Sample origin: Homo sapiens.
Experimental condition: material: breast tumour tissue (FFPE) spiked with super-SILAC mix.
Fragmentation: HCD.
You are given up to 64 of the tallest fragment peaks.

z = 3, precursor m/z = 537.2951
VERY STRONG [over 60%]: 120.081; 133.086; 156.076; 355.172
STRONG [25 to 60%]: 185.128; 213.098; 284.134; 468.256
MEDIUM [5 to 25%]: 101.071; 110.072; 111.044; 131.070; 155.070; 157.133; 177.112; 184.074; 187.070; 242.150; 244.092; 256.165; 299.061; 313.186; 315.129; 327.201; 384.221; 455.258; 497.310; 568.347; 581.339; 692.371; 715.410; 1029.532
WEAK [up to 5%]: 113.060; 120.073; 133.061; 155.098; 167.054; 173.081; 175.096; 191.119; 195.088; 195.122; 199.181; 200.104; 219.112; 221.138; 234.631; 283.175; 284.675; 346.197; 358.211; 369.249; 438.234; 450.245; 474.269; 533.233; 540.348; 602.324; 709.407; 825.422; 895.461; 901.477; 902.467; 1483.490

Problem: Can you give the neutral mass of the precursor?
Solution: That works out to 1608.863 Da: (m/z − 1.00728) × 3.

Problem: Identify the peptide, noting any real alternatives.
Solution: IAALQAFADQLIAAGH (0.99)

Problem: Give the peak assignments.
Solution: 101.071 = Imm-Q; 110.072 = Imm-H; 120.081 = Imm-F; 156.076 = y1+; 157.133 = a2+; 185.128 = b2+; 187.070 = int. AD; 191.119 = int. AF-CO; 195.088 = y2-H2O+; 200.104 = int. QA; 213.098 = y2+; 219.112 = int. AF; 234.631 = y5++; 242.150 = int. LQ; 244.092 = int. DQ; 256.165 = b3+; 284.134 = y3+; 313.186 = int. ALQ; 315.129 = int. ADQ; 355.172 = y4+; 369.249 = b4+; 384.221 = int. AALQ; 468.256 = y5+; 497.310 = b5+; 540.348 = a6+; 568.347 = b6+; 581.339 = y6+; 692.371 = y7-NH3+; 715.410 = b7+; 895.461 = y9+; 901.477 = b9+; 1029.532 = b10+

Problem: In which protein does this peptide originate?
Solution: Spectrin alpha chain, non-erythrocytic 1 (SPTAN1, Q13813), residues 1501 to 1516.